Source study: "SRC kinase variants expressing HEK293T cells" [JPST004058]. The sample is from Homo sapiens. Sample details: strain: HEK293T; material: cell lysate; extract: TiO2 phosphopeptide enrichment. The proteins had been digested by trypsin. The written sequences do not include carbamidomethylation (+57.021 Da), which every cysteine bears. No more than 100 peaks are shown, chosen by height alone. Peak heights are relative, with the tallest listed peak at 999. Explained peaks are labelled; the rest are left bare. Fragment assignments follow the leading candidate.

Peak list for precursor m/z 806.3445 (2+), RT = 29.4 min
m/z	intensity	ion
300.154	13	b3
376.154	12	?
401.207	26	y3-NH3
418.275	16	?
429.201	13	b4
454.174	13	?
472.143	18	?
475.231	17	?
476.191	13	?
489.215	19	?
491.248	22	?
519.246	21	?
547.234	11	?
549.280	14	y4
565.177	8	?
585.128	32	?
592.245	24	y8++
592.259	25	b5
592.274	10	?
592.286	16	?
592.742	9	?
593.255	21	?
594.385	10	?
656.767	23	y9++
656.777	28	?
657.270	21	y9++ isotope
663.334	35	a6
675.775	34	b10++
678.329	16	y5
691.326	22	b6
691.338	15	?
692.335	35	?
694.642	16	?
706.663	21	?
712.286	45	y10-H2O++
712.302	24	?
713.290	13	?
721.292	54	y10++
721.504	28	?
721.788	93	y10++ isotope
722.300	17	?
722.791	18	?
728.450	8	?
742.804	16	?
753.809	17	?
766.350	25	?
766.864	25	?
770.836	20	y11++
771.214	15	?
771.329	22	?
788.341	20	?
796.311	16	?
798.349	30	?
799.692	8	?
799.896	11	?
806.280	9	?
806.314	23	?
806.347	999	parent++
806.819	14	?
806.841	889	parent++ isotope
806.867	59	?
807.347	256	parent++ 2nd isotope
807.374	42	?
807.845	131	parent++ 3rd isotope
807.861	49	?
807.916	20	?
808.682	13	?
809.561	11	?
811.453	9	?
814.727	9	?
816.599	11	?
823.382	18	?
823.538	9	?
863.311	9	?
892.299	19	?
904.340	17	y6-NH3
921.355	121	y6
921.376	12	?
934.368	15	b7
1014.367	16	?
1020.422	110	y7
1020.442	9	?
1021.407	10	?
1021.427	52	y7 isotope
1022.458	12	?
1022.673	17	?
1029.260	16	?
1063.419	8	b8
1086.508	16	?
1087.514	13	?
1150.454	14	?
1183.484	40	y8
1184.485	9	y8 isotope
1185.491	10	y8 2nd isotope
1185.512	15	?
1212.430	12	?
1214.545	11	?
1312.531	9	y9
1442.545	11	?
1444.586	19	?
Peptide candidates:
* AVEEYVY[Phospho]EMRDK - high
PTMs: phosphorylation on Y7
Formula: C67H103N16O26PS
Calculated monoisotopic mass: 1610.6688 Da
Mass error: +3.5 ppm
Explained intensity: 72%
Bonds covered: 9 of 11
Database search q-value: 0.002
Source protein: Heat shock 70 kDa protein 4 (HSPA4, P34932)
Residues: 620-631
Species: Homo sapiens
Stretches of unproven order: M9-R10, D11-K12